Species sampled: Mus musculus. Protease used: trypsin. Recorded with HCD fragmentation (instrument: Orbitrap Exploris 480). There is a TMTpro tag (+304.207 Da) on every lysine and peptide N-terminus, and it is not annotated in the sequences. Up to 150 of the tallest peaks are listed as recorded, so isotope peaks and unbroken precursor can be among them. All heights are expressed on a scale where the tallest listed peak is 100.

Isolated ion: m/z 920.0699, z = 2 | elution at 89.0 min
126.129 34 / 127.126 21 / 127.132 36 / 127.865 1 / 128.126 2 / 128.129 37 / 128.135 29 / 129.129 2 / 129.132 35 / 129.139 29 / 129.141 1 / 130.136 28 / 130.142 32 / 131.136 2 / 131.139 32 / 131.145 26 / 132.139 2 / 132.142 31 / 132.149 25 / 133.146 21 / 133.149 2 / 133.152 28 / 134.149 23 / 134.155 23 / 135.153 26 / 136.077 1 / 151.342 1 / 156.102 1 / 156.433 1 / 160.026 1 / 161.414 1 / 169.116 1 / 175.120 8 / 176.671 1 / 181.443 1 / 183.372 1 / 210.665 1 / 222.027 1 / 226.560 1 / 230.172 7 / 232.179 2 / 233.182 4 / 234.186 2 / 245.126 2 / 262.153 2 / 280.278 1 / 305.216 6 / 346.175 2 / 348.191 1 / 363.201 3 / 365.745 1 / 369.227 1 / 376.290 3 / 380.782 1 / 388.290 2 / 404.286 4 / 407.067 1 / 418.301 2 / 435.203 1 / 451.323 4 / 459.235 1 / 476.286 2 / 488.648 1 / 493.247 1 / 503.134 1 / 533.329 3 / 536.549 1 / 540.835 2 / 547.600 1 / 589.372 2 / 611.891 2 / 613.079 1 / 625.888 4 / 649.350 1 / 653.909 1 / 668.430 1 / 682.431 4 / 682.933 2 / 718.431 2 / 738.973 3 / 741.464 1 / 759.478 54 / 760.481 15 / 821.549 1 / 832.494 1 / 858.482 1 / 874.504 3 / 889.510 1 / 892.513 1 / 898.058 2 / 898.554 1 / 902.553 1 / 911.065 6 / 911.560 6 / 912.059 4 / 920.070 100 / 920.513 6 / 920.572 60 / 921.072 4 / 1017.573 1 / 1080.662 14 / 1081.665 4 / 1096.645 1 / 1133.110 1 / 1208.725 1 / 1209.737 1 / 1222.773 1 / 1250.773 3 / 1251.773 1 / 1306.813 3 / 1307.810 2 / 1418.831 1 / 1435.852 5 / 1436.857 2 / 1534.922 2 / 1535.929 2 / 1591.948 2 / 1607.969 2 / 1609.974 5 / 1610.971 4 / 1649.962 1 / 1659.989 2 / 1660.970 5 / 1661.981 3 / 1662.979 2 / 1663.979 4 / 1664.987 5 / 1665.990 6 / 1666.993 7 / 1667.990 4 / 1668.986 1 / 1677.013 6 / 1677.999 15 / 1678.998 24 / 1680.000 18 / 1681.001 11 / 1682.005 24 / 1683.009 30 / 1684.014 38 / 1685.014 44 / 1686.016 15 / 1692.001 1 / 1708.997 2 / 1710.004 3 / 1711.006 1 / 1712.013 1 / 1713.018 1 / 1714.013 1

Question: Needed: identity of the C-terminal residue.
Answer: R = arginine.

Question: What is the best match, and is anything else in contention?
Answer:
1. VEKDGLILTSR (confidence 0.99)

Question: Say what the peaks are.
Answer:
| m/z | ion |
|---|---|
| 126.129 | tag reporter |
| 127.126 | tag reporter |
| 127.132 | tag reporter |
| 128.126 | tag reporter |
| 128.129 | tag reporter |
| 128.135 | tag reporter |
| 129.129 | tag reporter |
| 129.132 | tag reporter |
| 129.139 | tag reporter |
| 129.141 | tag reporter |
| 130.136 | tag reporter |
| 130.142 | tag reporter |
| 131.136 | tag reporter |
| 131.139 | tag reporter |
| 131.145 | tag reporter |
| 132.139 | tag reporter |
| 132.142 | tag reporter |
| 132.149 | tag reporter |
| 133.146 | tag reporter |
| 133.149 | tag reporter |
| 133.152 | tag reporter |
| 134.149 | tag reporter |
| 134.155 | tag reporter |
| 135.153 | tag reporter |
| 175.120 | y1 |
| 245.126 | y2-NH3 |
| 262.153 | y2 |
| 305.216 | cleaved tag |
| 346.175 | y3-NH3 |
| 363.201 | y3 |
| 376.290 | a1 |
| 404.286 | b1 |
| 476.286 | y4 |
| 533.329 | b2 |
| 589.372 | y5 |
| 625.888 | b6²⁺ |
| 653.909 | y9²⁺ |
| 682.431 | b7²⁺ |
| 682.933 | b7²⁺ M+1 |
| 718.431 | y10²⁺ |
| 738.973 | b8²⁺ |
| 741.464 | y7-H2O |
| 759.478 | y7 |
| 760.481 | y7 M+1 |
| 874.504 | y8 |
| 911.065 | precursor-H2O²⁺ |
| 911.560 | precursor-H2O²⁺ M+1 |
| 912.059 | precursor-H2O²⁺ M+2 |
| 920.070 | precursor²⁺ |
| 920.572 | precursor²⁺ M+1 |
| 921.072 | precursor²⁺ M+2 |
| 1080.662 | b4 |
| 1081.665 | b4 M+1 |
| 1222.773 | a6 |
| 1250.773 | b6 |
| 1251.773 | b6 M+1 |
| 1306.813 | y9 |
| 1307.810 | y9 M+1 |
| 1418.831 | y10-NH3 |
| 1435.852 | y10 |
| 1436.857 | y10 M+1 |

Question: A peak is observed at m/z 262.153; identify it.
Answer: m/z 262.153 is labelled y2, which refers to the last 2 residues (SR), charge 1+.

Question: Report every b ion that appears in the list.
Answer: b1, b2, b4, b6, b7 and b8.